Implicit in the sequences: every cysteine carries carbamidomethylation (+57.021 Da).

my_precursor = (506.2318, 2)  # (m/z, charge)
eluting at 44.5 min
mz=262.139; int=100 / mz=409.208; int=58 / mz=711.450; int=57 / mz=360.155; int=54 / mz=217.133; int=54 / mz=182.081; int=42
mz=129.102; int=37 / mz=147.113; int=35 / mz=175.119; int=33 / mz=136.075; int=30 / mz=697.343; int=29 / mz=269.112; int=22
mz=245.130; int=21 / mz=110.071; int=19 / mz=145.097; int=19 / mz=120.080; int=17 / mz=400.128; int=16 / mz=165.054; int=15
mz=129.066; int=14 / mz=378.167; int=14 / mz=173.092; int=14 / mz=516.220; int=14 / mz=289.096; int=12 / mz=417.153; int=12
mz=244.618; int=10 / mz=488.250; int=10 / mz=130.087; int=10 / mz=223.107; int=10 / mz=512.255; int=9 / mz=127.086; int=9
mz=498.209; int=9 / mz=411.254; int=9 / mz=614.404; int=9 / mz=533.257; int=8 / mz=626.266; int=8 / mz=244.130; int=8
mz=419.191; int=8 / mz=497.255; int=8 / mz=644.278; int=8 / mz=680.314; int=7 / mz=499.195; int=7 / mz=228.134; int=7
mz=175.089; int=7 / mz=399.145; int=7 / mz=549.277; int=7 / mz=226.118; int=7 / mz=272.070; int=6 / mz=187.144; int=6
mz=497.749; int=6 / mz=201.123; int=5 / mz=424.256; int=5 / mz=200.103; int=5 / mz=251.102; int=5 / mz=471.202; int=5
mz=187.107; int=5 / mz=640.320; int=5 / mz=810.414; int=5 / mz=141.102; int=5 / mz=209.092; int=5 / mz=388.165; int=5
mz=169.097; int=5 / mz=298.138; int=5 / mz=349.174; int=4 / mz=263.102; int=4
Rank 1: QCQVQVSY
Match confidence: 99%
Formula: C42H66N12O15S
Matched intensity: 20%
Backbone bonds with an ion: 6 of 7
Order not fixed by the main ion series: Q1-C2
Fragment assignments: y1 +Y = 182.08, y2 +S = 269.11, b2 +QC = 289.10, b3 +Q = 417.15, b4 +V = 516.22, b5 +Q = 644.28, y2-H2O = 251.10, b2-NH3 = 272.07, b3-H2O = 399.15, b3-NH3 = 400.13, b4-H2O = 498.21, b4-NH3 = 499.20, b5-H2O = 626.27, imm(Y) = 136.08

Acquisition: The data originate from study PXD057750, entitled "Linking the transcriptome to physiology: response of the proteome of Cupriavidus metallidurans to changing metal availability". Sampled organism(s): Cupriavidus metallidurans CH34. The sample: medium: Tris-buffered mineral salt medium with sodium gluconate. Protease: trypsin. The peptide ions were fragmented by HCD; the mass spectrometer was Orbitrap Exploris 480.